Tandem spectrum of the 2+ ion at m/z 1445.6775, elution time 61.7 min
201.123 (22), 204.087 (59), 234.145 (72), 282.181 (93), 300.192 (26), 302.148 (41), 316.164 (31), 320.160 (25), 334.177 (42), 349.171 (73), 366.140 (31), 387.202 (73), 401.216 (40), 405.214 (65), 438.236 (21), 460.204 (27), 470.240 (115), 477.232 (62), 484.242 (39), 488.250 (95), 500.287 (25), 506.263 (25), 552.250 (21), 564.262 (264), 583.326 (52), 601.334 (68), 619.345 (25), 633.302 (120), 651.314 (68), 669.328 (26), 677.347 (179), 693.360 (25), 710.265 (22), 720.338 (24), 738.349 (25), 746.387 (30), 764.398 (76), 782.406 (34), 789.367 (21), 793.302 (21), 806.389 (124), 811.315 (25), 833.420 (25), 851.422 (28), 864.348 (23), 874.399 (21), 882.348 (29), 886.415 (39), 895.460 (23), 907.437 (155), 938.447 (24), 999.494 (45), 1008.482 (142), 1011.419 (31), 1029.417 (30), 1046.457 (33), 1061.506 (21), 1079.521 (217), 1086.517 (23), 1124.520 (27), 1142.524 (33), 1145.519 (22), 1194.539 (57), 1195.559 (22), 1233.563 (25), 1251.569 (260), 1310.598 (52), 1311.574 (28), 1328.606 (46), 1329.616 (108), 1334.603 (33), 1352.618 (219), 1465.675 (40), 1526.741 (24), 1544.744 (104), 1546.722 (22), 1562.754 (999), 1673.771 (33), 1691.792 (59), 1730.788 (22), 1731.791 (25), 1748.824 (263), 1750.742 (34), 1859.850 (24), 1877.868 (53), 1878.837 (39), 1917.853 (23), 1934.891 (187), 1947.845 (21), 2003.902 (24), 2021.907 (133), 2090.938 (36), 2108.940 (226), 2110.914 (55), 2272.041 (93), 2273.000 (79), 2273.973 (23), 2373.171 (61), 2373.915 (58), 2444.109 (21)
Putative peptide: ISVFATYSSGEGEPLTGDATTELSQDSK, almost certain
Molecular formula: C123H192N30O50 | Monoisotopic mass: 2889.3404 Da | Share of listed intensity explained: 72% | Cleavages seen: 23 of 27 | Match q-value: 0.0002 | From protein: Collagen alpha-1(XII) chain (COL12A1, Q99715) | Residues: 973-1000 | Order taken from the database: I1-S2, A5-T6, P14-L15, S27-K28
Labelled peaks: {"234.145": "y(2)", "349.171": "y(3)", "477.232": "y(4)", "564.262": "y(5)", "677.347": "y(6)", "806.389": "y(7)", "907.437": "y(8)", "1008.482": "y(9)", "1079.521": "y(10)", "1194.539": "y(11)", "1251.569": "y(12)", "1352.618": "y(13)", "1562.754": "y(15)", "1691.792": "y(16)", "1748.824": "y(17)", "1877.868": "y(18)", "1934.891": "y(19)", "2021.907": "y(20)", "2108.940": "y(21)", "2444.109": "y(24)", "201.123": "b(2)", "300.192": "b(3)", "619.345": "b(6)", "782.406": "b(7)", "1142.524": "b(11)", "1328.606": "b(13)", "460.204": "y(4)-NH3", "789.367": "y(7)-NH3", "1061.506": "y(10)-H2O", "1233.563": "y(12)-H2O", "1334.603": "y(13)-H2O", "1544.744": "y(15)-H2O", "1673.771": "y(16)-H2O", "1730.788": "y(17)-H2O", "1731.791": "y(17)-NH3", "1859.850": "y(18)-H2O", "1917.853": "y(19)-NH3", "2003.902": "y(20)-H2O", "2090.938": "y(21)-H2O", "1046.457": "y(21)-NH3++", "282.181": "b(3)-H2O", "500.287": "b(5)-H2O", "601.334": "b(6)-H2O", "764.398": "b(7)-H2O", "851.422": "b(8)-H2O", "1124.520": "b(11)-H2O", "1310.598": "b(13)-H2O", "302.148": "internal FAT-H2O", "316.164": "internal SVF-H2O", "320.160": "internal FAT", "334.177": "internal SVF", "405.214": "internal SVFA", "484.242": "internal PLTGD"}

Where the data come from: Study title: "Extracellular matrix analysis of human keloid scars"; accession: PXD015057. The biological material was derived from Homo sapiens. The sample: material: dermis (de-epithelialized skin); extract: 0.5 M sodium chloride (loosely bound ECM fraction). Enzyme used for proteolysis: trypsin. Instrument of acquisition: Q Exactive.